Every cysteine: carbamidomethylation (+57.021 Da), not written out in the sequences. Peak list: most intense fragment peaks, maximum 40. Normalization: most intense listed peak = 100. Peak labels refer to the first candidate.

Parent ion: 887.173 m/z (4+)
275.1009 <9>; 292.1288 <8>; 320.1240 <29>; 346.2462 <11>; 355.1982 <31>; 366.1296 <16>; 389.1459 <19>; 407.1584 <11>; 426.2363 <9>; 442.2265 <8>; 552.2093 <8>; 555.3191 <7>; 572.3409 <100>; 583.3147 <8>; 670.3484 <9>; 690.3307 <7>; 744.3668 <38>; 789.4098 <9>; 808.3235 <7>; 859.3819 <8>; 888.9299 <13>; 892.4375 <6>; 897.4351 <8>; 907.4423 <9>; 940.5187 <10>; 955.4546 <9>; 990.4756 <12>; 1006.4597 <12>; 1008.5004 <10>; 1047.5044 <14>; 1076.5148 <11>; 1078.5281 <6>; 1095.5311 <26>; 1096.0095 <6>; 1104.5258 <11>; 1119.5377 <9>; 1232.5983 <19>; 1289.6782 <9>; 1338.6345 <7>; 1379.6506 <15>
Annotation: 346.2462 y3, 572.3409 y5, 907.4423 y8, 1008.5004 y9, 1095.5311 y10, 1232.5983 y11, 1379.6506 y12, 690.3307 y12++, 789.4098 y14++, 897.4351 y16++, 990.4756 y18++, 1104.5258 y20++, 892.4375 y24+++, 320.1240 b3, 407.1584 b4, 1338.6345 b12, 555.3191 y5-NH3, 670.3484 y6-NH3, 888.9299 y16-NH3++, 1096.0095 y20-NH3++, 389.1459 b4-H2O, 552.2093 b5-H2O, 292.1288 a3, 355.1982 internal-PEK, 366.1296 internal-SYD, 426.2363 internal-PEKA, 442.2265 internal-SPEK
Shortlist:
1. DGFSYDVSPEKIDLADTDVVFHSTYGDPEKAK | 0.90
Elemental formula: C158H233N37O56
Calculated mass: 3544.6522 Da
Explained intensity: 74%
Backbone bonds with an ion: 14 of 31
Stretches of unproven order: D1-F3, Y5-S8, P9-I12, D13-L14, A15-D16, T17-D18, Y25-D27, P28-E29, K30-K32

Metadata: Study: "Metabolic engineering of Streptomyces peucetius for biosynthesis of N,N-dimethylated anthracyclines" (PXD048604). Biological source: Streptomyces peucetius subsp. caesius. The protease used was trypsin. Measured on Q Exactive HF (HCD).